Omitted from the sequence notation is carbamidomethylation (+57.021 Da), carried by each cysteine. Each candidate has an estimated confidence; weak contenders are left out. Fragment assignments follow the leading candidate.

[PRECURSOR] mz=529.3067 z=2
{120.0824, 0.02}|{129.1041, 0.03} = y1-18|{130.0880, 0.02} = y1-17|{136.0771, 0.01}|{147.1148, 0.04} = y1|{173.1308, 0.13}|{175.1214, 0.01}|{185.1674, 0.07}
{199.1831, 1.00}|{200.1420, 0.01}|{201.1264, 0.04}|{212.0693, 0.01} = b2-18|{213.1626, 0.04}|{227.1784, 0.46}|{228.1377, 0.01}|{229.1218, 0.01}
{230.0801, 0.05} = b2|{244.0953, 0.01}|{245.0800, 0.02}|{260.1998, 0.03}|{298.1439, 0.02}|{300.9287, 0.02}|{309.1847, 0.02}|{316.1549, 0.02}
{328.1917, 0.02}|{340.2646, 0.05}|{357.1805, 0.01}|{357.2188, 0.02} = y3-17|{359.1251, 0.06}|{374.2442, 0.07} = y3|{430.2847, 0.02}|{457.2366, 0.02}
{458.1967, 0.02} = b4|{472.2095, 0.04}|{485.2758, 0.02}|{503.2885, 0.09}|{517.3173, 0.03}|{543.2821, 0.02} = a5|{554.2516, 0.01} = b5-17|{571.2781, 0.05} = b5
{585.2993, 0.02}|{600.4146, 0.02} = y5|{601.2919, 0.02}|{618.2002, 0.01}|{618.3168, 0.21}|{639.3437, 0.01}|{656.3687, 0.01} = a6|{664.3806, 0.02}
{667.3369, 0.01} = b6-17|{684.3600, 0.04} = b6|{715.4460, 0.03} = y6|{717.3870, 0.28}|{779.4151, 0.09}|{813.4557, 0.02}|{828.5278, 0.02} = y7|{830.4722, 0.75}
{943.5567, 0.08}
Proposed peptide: DNIDLIQVK (prob. 40%) or DNIDLQIVK (prob. 30%)
These differ by one swap of neighbours.
Neutral mass: 1056.599 Da
Probably co-isolated: IILVDENLK, charge 2, m/z 528.83; its peaks: b2 227.1784, y2 260.1998, b3 340.2646, y4 503.2885, y5 618.3168, y6 717.3870, y7 830.4722, y8 943.5567

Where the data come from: Sample details: material: bacterial cells; medium: meat simulation medium; time: exponential growth phase. Digest: trypsin. Instrument and fragmentation method: Q Exactive HF-X, HCD.